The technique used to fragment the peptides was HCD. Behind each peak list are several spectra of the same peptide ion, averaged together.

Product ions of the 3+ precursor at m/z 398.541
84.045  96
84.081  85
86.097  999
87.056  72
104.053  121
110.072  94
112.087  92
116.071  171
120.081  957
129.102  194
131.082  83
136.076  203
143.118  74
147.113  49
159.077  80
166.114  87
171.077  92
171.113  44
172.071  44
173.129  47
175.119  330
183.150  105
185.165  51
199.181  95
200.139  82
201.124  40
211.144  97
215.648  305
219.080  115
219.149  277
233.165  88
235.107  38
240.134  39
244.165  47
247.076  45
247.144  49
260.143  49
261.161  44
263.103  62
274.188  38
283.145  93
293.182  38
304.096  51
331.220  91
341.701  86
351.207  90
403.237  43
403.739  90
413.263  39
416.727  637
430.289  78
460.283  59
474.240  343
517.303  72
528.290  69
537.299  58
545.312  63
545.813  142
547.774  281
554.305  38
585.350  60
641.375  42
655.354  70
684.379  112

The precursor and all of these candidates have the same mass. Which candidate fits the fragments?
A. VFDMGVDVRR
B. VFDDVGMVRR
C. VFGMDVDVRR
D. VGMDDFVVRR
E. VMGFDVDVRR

A, namely VFDMGVDVRR.

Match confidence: 0.99
Identified fragments: 104.053 = M immonium, 112.087 = R-NH3 immonium, 120.081 = F immonium, 166.114 = y2²⁺, 175.119 = y1, 215.648 = y3²⁺, 219.080 = int. DM-CO, 219.149 = a2, 235.107 = int. FD-CO, 247.076 = int. DM, 247.144 = b2, 263.103 = int. FD, 304.096 = int. DMG, 331.220 = y2, 351.207 = y6²⁺, 413.263 = y3-NH3, 416.727 = y7²⁺, 430.289 = y3, 474.240 = y8²⁺, 528.290 = y4-NH3, 545.312 = y4, 547.774 = y9²⁺, 684.379 = y6-NH3